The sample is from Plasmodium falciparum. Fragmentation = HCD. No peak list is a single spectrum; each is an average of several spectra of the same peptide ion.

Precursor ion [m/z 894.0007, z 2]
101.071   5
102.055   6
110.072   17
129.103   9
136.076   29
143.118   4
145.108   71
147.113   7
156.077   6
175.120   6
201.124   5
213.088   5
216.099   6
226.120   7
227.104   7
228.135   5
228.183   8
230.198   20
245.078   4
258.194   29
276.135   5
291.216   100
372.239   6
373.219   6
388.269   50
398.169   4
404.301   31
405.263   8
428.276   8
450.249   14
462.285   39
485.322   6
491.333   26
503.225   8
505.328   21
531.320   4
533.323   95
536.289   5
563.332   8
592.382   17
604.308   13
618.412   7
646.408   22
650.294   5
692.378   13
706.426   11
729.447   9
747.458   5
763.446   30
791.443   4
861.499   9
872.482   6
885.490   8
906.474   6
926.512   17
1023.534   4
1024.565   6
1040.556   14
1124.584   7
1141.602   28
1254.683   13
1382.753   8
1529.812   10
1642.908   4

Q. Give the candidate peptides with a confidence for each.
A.
* [+144.1021]-IFGAITNYGNTSIK[+144.1021] (very strong)

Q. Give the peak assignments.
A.
mz,ion
291.216,y1
533.323,b4
145.108,cleaved tag
462.285,b3
404.301,y2
763.446,y6
136.076,imm(Y)
258.194,b1
1141.602,y9
491.333,y3
646.408,b5
505.328,a4
230.198,a1
592.382,y4
926.512,y7
1040.556,y8
1254.683,y10
706.426,y5
1529.812,y13
861.499,b7
729.447,b6-H2O
1382.753,y12
405.263,b2
885.490,precursor-NH3^2
618.412,a5
1124.584,y9-NH3
1024.565,b8
216.099,internal TN
747.458,b6
201.124,internal SI
276.135,internal FGA
1023.534,y8-NH3

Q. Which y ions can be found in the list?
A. y1, y2, y3, y4, y5, y6, y7, y8, y9, y10, y12 and y13.

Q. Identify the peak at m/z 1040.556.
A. The ion observed at m/z 1040.556 is y8. It represents the last 8 residues (NYGNTSIK), charge 1+.

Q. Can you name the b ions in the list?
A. b1, b2, b3, b4, b5, b6, b7 and b8.